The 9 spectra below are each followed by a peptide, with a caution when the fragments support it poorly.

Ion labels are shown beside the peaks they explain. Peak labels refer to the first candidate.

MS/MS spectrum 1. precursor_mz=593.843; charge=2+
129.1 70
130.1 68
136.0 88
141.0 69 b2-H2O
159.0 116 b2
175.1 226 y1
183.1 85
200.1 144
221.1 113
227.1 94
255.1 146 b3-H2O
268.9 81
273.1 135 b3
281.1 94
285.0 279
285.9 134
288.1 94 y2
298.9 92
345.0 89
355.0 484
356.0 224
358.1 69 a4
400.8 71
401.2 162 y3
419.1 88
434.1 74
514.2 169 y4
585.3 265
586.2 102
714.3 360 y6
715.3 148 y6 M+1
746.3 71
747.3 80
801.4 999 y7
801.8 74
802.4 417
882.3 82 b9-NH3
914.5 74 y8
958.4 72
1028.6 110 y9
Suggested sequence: GTNLSEAILIR
Confidence: 99%
Calculated mass: 1185.6717 Da; Stretches of unproven order: G1-T2, E6-A7

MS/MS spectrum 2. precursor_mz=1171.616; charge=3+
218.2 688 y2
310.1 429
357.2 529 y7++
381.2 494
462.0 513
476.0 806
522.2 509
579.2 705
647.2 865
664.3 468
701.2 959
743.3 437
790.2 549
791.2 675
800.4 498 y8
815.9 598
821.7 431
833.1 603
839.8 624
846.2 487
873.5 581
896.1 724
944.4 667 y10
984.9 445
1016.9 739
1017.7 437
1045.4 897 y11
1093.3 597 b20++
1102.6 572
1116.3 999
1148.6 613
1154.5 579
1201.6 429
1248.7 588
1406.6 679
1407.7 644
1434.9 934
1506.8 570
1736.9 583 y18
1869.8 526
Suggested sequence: DDIQIVATTLSM[Oxidation]DEEVPPDVLAVTGSSVAVLLAK
Confidence: 60%
Competing matches: another sequence or form (confidence 40%)

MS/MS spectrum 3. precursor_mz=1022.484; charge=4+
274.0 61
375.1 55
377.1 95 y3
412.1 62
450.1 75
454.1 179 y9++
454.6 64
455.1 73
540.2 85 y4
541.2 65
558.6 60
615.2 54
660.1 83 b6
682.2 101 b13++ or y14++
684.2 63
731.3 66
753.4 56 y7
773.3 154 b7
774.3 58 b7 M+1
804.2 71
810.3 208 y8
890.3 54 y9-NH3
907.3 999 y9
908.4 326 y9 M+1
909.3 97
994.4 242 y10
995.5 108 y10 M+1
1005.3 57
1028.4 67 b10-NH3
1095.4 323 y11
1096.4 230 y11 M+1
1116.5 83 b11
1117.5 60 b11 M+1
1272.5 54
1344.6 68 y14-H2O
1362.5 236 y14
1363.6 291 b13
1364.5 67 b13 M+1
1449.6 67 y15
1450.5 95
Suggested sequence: LDAVNFIASNASC[Carbamidomethyl]IVSDAVAGIC[Carbamidomethyl]C[Carbamidomethyl]ESPGLTSPGGGVYTTR
Confidence: 90%
Calculated mass: 4085.9133 Da; Stretches of unproven order: L1-F6, A8-A11, S12-C13, I14-E25, P27-L29, G34-V36, T38-R40

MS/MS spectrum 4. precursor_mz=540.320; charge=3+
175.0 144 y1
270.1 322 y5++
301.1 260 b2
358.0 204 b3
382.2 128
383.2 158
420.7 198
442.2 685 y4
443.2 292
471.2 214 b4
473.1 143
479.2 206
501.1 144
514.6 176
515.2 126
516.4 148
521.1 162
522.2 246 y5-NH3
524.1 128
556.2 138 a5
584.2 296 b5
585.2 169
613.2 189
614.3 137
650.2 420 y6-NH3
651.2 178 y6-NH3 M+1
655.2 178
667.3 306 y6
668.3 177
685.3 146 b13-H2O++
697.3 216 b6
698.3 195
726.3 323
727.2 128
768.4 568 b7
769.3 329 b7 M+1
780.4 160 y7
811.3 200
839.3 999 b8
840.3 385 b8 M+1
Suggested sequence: YHGLLIAALQPPLGR
Confidence: 99%
Calculated mass: 1617.9355 Da; Stretches of unproven order: Y1-H2, P12-G14

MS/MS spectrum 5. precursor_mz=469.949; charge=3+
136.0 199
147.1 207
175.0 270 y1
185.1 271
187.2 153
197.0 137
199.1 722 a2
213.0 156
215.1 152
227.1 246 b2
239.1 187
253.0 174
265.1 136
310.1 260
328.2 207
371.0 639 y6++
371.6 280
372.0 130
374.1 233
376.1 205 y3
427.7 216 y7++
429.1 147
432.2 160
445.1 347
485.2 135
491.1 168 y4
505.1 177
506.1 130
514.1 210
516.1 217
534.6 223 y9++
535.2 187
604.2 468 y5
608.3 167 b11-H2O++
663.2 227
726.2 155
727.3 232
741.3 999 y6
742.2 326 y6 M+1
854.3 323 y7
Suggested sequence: LIITLIHIDSNR
Confidence: 99%
Calculated mass: 1406.8245 Da; Stretches of unproven order: T4-L5, S10-N11

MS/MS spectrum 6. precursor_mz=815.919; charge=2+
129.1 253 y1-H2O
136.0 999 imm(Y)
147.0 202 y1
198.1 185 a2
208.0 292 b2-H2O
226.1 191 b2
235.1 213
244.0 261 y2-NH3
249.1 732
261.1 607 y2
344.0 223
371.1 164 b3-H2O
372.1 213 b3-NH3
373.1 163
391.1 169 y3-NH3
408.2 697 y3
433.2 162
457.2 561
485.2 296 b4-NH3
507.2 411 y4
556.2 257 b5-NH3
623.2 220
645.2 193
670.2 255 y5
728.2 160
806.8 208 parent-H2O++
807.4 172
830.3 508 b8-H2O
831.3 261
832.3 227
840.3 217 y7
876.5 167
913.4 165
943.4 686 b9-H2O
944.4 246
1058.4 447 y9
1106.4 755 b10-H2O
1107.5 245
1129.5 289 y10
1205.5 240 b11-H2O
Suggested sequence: QPYIASMGIYVFNK
Confidence: 99%
Calculated mass: 1629.8225 Da; Stretches of unproven order: Q1-P2, Y3-I4, S6-M7, G8-I9

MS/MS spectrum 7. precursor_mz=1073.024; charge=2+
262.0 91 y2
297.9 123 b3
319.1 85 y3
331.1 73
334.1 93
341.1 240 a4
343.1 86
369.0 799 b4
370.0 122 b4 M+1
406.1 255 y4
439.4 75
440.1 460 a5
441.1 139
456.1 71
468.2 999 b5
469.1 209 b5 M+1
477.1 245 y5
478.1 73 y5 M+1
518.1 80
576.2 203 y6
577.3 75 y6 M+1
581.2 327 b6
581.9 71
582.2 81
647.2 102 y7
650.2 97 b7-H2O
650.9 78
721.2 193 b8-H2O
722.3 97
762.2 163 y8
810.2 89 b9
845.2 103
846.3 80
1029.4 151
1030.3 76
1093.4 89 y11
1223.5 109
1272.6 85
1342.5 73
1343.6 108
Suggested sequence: [Gln->pyro-Glu]-QADAVLSAALEAIM[Oxidation]DAVASGDK
Confidence: 99%
Calculated mass: 2144.0307 Da; Stretches of unproven order: Q1-D3, S7-A9, L10-E11, A12-M14, D21-K22

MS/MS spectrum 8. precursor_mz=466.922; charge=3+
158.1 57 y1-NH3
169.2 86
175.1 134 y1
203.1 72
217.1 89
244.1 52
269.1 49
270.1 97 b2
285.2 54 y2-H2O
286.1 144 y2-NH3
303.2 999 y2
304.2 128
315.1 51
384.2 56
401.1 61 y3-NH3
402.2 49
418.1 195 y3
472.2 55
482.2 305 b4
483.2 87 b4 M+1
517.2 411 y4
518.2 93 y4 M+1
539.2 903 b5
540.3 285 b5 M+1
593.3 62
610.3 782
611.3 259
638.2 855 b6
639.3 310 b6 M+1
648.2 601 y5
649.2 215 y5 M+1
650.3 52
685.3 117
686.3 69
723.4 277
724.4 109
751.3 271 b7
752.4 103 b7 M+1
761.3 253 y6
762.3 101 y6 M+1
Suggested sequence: RLPDGVIMVDQR
Confidence: 99%
Calculated mass: 1397.7449 Da; Stretches of unproven order: R1-L2, P3-D4

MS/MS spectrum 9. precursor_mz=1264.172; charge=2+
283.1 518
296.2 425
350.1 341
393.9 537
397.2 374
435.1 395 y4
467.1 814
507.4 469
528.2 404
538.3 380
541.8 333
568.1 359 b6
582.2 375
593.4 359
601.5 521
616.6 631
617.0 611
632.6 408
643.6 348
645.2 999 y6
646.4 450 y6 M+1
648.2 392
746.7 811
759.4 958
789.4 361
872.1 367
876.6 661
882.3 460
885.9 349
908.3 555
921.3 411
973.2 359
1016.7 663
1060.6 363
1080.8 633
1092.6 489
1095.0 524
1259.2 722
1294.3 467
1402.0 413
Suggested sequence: TPAQVALNWLVFQDSVIPIAGC[Carbamidomethyl]K
Confidence: 60%
Competing matches: another sequence or form (confidence 40%)

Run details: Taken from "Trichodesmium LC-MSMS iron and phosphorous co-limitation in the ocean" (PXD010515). Biological source: Trichodesmium erythraeum IMS101. Conditions of this sample: strain: IMS101. The peptides come from proteins digested with trypsin. Instrument = Orbitrap Fusion. The fragment scans are low resolution (about ±0.5 m/z).